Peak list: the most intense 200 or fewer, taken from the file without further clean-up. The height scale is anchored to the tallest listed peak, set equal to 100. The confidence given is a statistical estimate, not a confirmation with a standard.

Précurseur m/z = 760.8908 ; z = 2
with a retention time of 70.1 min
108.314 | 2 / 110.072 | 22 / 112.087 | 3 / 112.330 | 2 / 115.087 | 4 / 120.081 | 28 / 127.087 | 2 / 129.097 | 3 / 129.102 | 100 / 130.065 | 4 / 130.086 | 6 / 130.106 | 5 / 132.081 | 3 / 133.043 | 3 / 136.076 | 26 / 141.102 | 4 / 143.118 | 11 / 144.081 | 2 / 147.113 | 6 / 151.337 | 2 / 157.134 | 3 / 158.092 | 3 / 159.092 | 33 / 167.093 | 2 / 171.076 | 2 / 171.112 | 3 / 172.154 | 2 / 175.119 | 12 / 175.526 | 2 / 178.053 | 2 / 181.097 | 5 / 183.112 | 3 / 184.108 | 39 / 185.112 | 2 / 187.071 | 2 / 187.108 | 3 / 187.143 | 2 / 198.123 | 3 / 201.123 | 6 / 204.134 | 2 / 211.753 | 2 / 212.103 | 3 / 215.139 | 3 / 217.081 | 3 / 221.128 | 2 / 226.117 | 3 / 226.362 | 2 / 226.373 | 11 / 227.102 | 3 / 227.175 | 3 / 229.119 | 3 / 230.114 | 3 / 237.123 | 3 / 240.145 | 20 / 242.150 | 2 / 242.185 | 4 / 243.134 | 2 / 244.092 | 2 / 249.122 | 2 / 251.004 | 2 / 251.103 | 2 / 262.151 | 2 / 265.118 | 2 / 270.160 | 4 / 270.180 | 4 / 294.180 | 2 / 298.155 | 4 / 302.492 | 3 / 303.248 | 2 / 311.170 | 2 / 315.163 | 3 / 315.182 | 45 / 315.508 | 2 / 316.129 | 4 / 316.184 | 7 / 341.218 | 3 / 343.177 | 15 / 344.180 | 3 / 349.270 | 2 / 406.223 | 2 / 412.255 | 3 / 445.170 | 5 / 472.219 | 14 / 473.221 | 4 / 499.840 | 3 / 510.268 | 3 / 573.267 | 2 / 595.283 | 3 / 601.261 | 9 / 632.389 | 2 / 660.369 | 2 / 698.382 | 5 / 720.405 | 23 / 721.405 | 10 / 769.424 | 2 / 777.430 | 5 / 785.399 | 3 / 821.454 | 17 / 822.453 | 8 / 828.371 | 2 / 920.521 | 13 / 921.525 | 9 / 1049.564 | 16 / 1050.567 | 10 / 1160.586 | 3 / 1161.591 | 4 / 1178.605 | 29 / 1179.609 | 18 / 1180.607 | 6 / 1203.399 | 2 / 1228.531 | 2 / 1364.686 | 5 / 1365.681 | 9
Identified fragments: y(1) 175.119 | y(2) 262.151 | y(4) 510.268 | y(6) 720.405 | y(7) 821.454 | y(8) 920.521 | y(9) 1049.564 | y(10) 1178.605 | y(11) 1364.686 | b(2) 343.177 | b(3) 472.219 | b(4) 601.261 | y(1)-17 158.092 | y(10)-18 1160.586 | a(1) 129.102 | a(2) 315.182 | a(4) 573.267 | internal-VT-18 183.112 | internal-LT-28 187.143 | internal-VT 201.123 | internal-LT 215.139 | internal-TF-28 221.128 | internal-EV 229.119 | internal-TF 249.122 | internal-WE 316.129 | internal-WEE 445.170 | immonium R-17 112.087 | immonium F 120.081 | immonium W 159.092 | a(1) isotope 130.106 | a(2) isotope 316.184 | b(2) isotope 344.180 | b(3) isotope 473.221 | y(6) isotope 721.405 | y(7) isotope 822.453 | y(8) isotope 921.525 | y(9) isotope 1050.567 | y(10)-18 isotope 1161.591 | y(10) isotope 1179.609 | y(10) 2nd isotope 1180.607
Candidate: [Carbamidomethyl]-VWEEVTPLTFSR
Confidence: probable
PTMs: carbamidomethylation on the N-terminus
Elemental formula: C70H105N17O21
Precursor error: -0.0 ppm
Cleavages seen: 9 of 11
Residues whose order the peaks leave open: P7-L8, T9-F10

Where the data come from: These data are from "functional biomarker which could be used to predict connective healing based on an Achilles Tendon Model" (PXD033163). Organism(s): Homo sapiens. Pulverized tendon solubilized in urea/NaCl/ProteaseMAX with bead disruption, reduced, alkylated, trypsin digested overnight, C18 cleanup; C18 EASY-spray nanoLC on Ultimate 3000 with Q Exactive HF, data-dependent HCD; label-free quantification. The sample: material: Achilles tendon biopsy; clinical group: acute Achilles tendon rupture; method: C18 nanoLC, Q Exactive HF, data-dependent HCD. Proteins were cut into peptides with trypsin. Peptide fragmentation: HCD.